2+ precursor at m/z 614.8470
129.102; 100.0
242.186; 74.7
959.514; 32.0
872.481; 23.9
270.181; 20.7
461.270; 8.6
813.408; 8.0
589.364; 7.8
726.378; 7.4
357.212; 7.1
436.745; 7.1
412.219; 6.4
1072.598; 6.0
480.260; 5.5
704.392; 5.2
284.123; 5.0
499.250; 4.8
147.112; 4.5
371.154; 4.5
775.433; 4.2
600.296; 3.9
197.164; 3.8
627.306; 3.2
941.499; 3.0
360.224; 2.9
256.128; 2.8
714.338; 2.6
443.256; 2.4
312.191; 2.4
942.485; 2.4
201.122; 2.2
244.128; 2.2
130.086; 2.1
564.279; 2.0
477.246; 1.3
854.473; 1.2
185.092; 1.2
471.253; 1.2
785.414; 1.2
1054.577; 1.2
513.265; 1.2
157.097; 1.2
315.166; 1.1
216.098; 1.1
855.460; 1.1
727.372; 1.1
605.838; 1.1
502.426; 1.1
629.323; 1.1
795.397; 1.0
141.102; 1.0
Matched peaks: 147.112 is y1; 360.224 is y3; 461.270 is y4; 589.364 is y5; 704.392 is y6; 775.433 is y7; 872.481 is y8; 436.745 is y8²⁺; 959.514 is y9; 480.260 is y9²⁺; 1072.598 is y10; 157.097 is b1; 270.181 is b2; 357.212 is b3; 130.086 is y1-NH3; 443.256 is y4-H2O; 854.473 is y8-H2O; 855.460 is y8-NH3; 941.499 is y9-H2O; 942.485 is y9-NH3; 471.253 is y9-H2O²⁺; 1054.577 is y10-H2O; 129.102 is a1; 242.186 is a2; 605.838 is parent-H2O²⁺; 185.092 is int(SP); 201.122 is int(LS); 216.098 is int(TN); 244.128 is int(DK); 256.128 is int(SPA); 284.123 is int(PAD); 315.166 is int(ADK); 371.154 is int(SPAD); 412.219 is int(PADK); 513.265 is int(PADKT); 627.306 is int(PADKTN)
Likeliest peptide: (+57.02)-VLSPADKTNVK (confidence 85%)
Chemical formula: C53H93N15O18 | Calculated monoisotopic mass: 1227.6823 Da | Precursor error: -2.3 ppm | Matched intensity: 89% | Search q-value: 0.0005 | Species: Homo sapiens

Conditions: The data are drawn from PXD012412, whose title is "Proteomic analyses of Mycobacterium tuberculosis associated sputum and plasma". Species in the dataset: Mycobacterium tuberculosis and Homo sapiens. Conditions of this sample: extract: FASP tryptic digest. The proteins had been digested by trypsin. The mass spectrometer used was Q Exactive, with HCD as the fragmentation method.